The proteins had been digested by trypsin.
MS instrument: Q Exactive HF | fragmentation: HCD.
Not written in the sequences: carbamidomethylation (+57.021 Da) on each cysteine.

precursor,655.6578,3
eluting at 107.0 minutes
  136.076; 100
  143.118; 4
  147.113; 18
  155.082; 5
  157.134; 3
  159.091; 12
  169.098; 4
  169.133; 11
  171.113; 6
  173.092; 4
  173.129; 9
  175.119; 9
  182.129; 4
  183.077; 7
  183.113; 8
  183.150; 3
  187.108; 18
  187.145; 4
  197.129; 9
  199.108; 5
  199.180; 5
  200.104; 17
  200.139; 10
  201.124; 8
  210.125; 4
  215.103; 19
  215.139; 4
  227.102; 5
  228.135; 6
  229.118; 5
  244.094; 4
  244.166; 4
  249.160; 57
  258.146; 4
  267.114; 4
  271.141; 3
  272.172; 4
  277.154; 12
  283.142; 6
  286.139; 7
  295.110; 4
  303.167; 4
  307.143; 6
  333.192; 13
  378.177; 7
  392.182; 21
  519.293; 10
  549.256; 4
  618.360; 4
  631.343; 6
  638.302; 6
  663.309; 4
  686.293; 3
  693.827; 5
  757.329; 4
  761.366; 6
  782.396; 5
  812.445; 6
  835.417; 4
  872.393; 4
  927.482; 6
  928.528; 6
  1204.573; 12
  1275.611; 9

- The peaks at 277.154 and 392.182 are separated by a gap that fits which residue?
  The separation is 115.028, consistent with aspartate (D) at residue mass 115.027.

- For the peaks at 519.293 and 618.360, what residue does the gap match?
  Spacing 99.067 -> valine (V), residue mass 99.068.

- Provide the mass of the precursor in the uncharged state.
  Evaluating 3 × (m/z − 1.00728) gives 1963.952 Da.

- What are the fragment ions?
  147.11 = y_1 +K, 333.19 = y_2 +W, 519.29 = y_4 +SV, 618.36 = y_5 +V, 812.45 = y_7 +GH, 1204.57 = y_11, 1275.61 = y_12 +A, 277.15 = b_2 +YI, 392.18 = b_3 +D, 693.83 = y_13-NH3 2+, 249.16 = a_2, 143.12 = VA-CO internal, 169.10 = VS-H2O internal, 171.11 = VA internal, 187.11 = VS internal, 200.10 = AQ internal, 201.12 = ID-CO internal, 215.10 = DV internal, 229.12 = ID internal, 271.14 = AQA internal, 286.14 = DVA internal, 136.08 = Y immonium, 159.09 = W immonium

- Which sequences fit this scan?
  YIDVAQAGGYDGHVSVWK
Chance of being right: 0.99

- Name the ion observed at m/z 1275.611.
  The peak at m/z 1275.611 is the ion y_12, which here means the last 12 residues (AGGYDGHVSVWK), charge 1+.

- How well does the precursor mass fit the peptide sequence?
  Theoretical m/z = 655.6549, thus error = +4.4 ppm.

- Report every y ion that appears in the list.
  y1, y2, y4, y5, y7, y11 and y12.